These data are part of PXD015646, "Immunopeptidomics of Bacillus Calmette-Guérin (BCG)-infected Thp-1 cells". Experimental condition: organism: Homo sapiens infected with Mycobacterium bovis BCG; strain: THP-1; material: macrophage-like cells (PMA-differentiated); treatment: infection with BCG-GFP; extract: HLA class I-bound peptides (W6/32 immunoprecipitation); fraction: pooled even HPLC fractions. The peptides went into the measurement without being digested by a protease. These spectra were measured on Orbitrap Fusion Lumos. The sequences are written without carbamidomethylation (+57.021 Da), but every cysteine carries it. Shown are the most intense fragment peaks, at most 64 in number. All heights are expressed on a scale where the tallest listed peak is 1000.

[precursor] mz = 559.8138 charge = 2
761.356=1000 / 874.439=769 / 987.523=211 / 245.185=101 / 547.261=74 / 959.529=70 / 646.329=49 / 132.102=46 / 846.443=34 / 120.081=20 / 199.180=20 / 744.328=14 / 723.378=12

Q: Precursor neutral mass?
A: With 1.00728 as the proton mass, (m/z − 1.00728) × 2 = 1117.613 Da.

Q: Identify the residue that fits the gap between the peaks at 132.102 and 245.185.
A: A residue mass of 113.084, that of leucine or isoleucine (L/I), matches the observed gap of 113.083.

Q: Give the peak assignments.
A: y1 at 132.102, y2 at 245.185, b4 at 547.261, b5 at 646.329, b6 at 761.356, b7 at 874.439, b8 at 987.523, b6-NH3 at 744.328, a7 at 846.443, a8 at 959.529, immonium F at 120.081

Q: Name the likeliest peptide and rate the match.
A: RQFDVDILI (prob. 0.99)

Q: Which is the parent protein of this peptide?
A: Vacuolar protein sorting-associated protein 29 (VPS29, Q9UBQ0, Homo sapiens), residues 104 to 112.

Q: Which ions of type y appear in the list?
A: y1 and y2.

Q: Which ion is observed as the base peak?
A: For m/z 761.356, the assignment is b6: the first 6 residues (RQFDVD), charge 1+.

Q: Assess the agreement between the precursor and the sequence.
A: Taking 559.8139 as the calculated m/z, the error equals -0.1 ppm.